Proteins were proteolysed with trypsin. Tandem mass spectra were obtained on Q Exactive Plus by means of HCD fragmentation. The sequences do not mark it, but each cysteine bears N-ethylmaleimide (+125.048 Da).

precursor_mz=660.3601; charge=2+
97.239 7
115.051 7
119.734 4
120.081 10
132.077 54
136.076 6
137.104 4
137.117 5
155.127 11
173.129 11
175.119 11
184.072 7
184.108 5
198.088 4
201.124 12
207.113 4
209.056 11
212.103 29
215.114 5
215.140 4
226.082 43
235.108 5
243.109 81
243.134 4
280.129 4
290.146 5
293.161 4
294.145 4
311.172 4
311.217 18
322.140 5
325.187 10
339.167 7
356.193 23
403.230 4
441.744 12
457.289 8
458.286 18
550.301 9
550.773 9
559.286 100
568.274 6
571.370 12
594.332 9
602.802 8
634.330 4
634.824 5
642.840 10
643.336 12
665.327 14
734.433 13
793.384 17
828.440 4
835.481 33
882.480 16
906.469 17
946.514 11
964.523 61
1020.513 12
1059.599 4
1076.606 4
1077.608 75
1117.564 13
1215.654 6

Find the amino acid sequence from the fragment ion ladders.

Neutral mass 1318.706 Da (precursor m/z 660.3601, 2+).

y ions read from the C-terminal end; the starting point is water plus a proton (19.018):
y1 155.127: +136.109 = K(+8.01)
y ion 311.217: +156.090 = a mass that would fit R, or G + V
y ion 458.286: +147.069 = F
y ion 571.370: +113.084 = L/I
y ion 734.433: +163.063 = Y
y ion 835.481: +101.048 = T
y ion 964.523: +129.042 = E
y ion 1077.608: +113.085 = L/I
Interval from the last y ion to the full peptide (MH+): 242.10 = a mass that would fit N + Q

b ions in order from the N-terminus, measured from a proton (1.007):
b2 243.109: +242.102 = a mass that would fit N + Q
b3 356.193: +113.084 = L/I

These steps get as far as [gap 242.102]LETYLF[gap 156.090]K[Label:13C(6)15N(2)], leaving the gaps open. L = Leu or Ile.

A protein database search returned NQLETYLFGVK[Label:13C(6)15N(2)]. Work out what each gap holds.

The gap of 242.102 is NQ, calculated 242.102.
The gap of 156.090 is GV, calculated 156.090.
Total: 1318.701 Da calculated, 1318.706 Da from the precursor.

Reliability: 0.99
Ion assignments: 120.081 [imm F]; 136.076 [imm Y]; 137.117 [y(1)-H2O+]; 155.127 [y(1)+]; 215.114 [a(2)+]; 215.140 [int(LE-CO)]; 226.082 [b(2)-NH3+]; 243.109 [b(2)+]; 243.134 [int(LE)]; 311.217 [y(3)+]; 339.167 [b(3)-NH3+]; 356.193 [b(3)+]; 458.286 [y(4)+]; 568.274 [b(5)-H2O+]; 571.370 [y(5)+]; 594.332 [y(10)-H2O++]; 734.433 [y(6)+]; 835.481 [y(7)+]; 946.514 [y(8)-H2O+]; 964.523 [y(8)+]; 1059.599 [y(9)-H2O+]; 1077.608 [y(9)+]